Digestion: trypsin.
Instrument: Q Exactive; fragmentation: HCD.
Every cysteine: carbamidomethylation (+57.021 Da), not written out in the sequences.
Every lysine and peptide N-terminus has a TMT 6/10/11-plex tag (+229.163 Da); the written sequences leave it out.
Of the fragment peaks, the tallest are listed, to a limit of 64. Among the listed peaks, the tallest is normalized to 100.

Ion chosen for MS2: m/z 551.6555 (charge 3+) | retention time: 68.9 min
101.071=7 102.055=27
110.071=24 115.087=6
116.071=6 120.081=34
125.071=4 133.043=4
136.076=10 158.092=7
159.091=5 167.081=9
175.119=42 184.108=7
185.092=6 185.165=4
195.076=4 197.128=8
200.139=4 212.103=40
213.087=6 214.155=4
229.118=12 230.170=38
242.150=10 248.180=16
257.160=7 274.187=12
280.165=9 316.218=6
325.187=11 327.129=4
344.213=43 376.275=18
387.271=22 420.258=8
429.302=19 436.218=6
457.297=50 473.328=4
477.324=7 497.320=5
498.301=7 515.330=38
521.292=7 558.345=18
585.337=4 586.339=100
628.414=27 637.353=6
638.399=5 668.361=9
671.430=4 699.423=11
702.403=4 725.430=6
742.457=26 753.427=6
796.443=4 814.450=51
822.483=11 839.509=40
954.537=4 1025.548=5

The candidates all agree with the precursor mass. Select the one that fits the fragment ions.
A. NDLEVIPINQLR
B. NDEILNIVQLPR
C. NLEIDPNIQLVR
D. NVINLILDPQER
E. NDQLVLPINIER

C: NLEIDPNIQLVR.

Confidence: 0.99
Identified fragments:
b3 586.339
b5 814.450
b2 457.297
b1 344.213
y1 175.119
PN internal 212.103
y7 839.509
y4 515.330
whole tag 230.170
y5 628.414
imm(E) 102.055
y6 742.457
y3 387.271
a2 429.302
a3 558.345
y2 274.187
ID internal 229.118
y7-NH3 822.483
PNI internal 325.187
b4 699.423
IQ internal 242.150
y7^2 420.258
y2-NH3 257.160
PN-CO internal 184.108
y4-NH3 498.301
y1-NH3 158.092
imm(Q) 101.071
DP internal 213.087
a1 316.218
DP-CO internal 185.092
y6-NH3 725.430
b7 1025.548
y4-H2O 497.320
b5-H2O 796.443
y8 954.537
DPN internal 327.129
IQ-CO internal 214.155
a4 671.430